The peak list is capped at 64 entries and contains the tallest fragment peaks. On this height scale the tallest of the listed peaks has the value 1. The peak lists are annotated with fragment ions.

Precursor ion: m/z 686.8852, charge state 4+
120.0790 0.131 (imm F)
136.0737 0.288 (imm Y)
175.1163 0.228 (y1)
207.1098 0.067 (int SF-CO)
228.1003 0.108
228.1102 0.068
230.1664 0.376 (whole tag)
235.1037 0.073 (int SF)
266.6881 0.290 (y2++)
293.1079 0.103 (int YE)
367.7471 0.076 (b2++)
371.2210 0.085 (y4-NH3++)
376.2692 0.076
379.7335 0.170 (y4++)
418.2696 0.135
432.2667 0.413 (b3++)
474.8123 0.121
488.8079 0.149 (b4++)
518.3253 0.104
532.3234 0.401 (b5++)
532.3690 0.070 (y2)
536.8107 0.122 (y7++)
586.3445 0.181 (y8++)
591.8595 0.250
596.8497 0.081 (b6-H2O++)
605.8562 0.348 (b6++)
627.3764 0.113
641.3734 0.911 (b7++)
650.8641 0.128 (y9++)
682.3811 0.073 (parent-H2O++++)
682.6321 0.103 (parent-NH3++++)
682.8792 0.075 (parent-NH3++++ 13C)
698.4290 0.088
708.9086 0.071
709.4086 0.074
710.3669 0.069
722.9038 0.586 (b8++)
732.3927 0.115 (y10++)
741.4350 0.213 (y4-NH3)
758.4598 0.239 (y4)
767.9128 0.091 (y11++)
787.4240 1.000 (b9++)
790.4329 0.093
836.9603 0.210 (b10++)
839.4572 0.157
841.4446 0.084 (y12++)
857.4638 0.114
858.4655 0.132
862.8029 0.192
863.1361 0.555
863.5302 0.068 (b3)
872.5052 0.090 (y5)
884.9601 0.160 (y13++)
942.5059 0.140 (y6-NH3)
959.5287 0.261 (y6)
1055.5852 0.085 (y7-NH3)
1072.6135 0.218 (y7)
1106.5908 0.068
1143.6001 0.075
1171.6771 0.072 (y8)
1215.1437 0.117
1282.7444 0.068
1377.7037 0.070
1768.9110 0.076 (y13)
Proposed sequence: [TMT6plex]-FK[TMT6plex]EISFAYEVLSNPEK[TMT6plex]R
Posterior probability: 99%
PTMs: a TMT 6/10/11-plex tag on the N-terminus, a TMT 6/10/11-plex tag on K2 and a TMT 6/10/11-plex tag on K16
Precursor error: -14.6 ppm
Bond coverage: 14 of 16
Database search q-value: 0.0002
Protein: DnaJ homolog subfamily A member 2 (Dnaja2, Q9QYJ0)
Species: Mus musculus
Residues the ladder does not order: F1-K2, P14-E15

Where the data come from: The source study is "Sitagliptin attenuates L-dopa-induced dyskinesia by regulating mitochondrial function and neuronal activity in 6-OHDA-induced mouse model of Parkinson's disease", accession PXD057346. organism=Mus musculus. Conditions of this sample: run type: fraction series; material: striatum; mixed conditions: vehicle + L-dopa and sitagliptin + L-dopa; fraction: fraction 03. The digesting enzyme was trypsin. Measured on Orbitrap Exploris 240 (HCD).